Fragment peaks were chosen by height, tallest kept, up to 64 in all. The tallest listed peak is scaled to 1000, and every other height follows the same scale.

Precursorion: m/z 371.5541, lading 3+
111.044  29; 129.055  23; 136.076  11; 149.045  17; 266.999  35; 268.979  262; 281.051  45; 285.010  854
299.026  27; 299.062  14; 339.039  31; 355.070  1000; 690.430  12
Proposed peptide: QYLPKLHTL (confidence 0.60)
Precursor neutral mass: 1111.640 Da
Marked peaks:
690.43	y6-H2O
136.08	imm. Y

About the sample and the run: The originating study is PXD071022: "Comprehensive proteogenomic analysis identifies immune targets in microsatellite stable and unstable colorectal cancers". The sample originates from Homo sapiens. No protease step here; the peptides were measured undigested. The measurements were made on Orbitrap Ascend.